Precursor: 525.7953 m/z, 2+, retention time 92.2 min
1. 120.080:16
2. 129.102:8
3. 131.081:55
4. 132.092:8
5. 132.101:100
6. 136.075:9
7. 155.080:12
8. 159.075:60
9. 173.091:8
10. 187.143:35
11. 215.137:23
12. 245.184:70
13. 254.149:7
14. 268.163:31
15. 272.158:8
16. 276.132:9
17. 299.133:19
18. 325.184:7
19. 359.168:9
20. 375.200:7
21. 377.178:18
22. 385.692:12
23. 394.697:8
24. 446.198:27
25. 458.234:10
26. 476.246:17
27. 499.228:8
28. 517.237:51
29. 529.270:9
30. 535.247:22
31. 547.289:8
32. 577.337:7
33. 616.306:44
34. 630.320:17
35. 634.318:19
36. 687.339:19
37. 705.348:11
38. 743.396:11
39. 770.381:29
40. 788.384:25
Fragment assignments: 132.101: y1 +L | 245.184: y2 +L | 159.075: b2 +SA | 535.247: b6 | 634.318: b7 +V | 705.348: b8 +A | 299.133: b4-H2O | 446.198: b5-H2O | 517.237: b6-H2O | 616.306: b7-H2O | 687.339: b8-H2O | 788.384: b9-H2O | 131.081: a2 | 155.080: internal AT-H2O | 173.091: internal AT | 187.143: internal TL-CO | 215.137: internal TL | 254.149: internal VAT-H2O | 272.158: internal VAT | 276.132: internal GFA | 375.200: internal GFAV | 377.178: internal ATGF | 120.080: imm. F
Possible peptides:
#1 SATGFAVATLL, probability 99%
Formula: C48H79N11O15; Monoisotopic mass: 1049.5757 Da; Matched intensity: 76%; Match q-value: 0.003; Order not shown by the fragments: S1-A2, T3-A6

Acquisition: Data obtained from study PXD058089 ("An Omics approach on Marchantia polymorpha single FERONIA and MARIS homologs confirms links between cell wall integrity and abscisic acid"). Organism(s): Marchantia polymorpha. Sample details: run type: fraction series; material: thallus with rhizoids; pooled conditions: Tak-1, Tak-2, Mpfer-1, Mpmri-1; extract: strong cation exchange fractionation; fraction: SCX fraction 5. Digest: trypsin. Acquired on Q Exactive Plus with HCD.